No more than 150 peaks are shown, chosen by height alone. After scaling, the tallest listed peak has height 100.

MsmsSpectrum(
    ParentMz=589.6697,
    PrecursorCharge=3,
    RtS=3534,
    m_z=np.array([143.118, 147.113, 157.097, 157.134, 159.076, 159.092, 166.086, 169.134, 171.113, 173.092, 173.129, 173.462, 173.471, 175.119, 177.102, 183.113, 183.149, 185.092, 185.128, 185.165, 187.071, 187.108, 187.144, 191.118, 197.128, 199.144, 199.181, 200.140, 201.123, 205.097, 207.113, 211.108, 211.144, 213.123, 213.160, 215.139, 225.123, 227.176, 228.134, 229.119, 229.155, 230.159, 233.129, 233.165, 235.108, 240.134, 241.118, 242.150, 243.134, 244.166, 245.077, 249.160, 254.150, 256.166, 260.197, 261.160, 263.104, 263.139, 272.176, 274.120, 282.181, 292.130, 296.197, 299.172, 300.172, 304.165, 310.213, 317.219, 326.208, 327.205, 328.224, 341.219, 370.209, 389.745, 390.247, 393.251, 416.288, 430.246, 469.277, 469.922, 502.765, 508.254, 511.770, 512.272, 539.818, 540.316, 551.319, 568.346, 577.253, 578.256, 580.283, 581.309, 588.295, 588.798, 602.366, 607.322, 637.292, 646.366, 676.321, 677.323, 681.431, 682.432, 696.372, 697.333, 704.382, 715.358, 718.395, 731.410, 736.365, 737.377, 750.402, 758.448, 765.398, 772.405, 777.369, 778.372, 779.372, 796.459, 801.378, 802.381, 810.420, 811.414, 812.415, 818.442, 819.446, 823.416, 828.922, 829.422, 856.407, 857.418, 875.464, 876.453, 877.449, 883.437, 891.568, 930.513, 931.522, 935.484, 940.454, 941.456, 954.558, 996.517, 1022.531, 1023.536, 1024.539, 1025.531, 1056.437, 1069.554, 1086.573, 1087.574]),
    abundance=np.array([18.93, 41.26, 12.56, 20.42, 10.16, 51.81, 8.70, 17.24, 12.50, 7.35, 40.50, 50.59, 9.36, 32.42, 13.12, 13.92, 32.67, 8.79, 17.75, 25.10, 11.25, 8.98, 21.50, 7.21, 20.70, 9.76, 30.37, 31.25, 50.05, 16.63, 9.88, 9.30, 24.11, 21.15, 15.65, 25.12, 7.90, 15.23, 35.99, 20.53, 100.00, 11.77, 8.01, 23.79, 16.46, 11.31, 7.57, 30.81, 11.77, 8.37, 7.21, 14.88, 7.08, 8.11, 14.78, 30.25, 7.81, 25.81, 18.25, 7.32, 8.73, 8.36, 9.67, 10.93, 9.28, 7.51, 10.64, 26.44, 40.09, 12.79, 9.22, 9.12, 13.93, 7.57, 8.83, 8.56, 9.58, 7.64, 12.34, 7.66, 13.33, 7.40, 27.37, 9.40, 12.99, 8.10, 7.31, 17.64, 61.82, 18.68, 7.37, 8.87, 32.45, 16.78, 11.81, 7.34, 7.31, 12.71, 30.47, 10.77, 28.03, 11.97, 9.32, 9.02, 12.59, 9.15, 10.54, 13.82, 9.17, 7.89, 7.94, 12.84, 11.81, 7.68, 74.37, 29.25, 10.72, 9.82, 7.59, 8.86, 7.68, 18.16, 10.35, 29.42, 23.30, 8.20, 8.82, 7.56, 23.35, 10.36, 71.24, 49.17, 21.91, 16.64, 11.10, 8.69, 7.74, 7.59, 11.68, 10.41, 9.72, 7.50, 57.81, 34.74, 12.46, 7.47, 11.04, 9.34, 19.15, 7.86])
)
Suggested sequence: LQQVVLPLVTVNQC(cam)R
Conf.: secure, 99%
Formula: C77H135N23O22S
Mass error: -0.0 ppm
Matched intensity: 18%
Backbone bonds with an ion: 10 of 14
Labelled peaks: 175.119 = y1; 577.253 = y4; 676.321 = y5; 777.369 = y6; 1086.573 = y9; 242.150 = b2; 370.209 = b3; 469.277 = b4; 568.346 = b5; 681.431 = b6; 891.568 = b8; 1069.554 = y9-NH3; 225.123 = b2-NH3; 551.319 = b5-NH3; 310.213 = VLP internal; 327.205 = QVV internal; 578.256 = y4 13C; 677.323 = y5 13C; 682.432 = b6 13C; 778.372 = y6 13C; 779.372 = y6 13C2; 1087.574 = y9 13C

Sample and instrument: Digestion enzyme: trypsin. The instrument was Orbitrap Fusion, and the fragmentation method was HCD.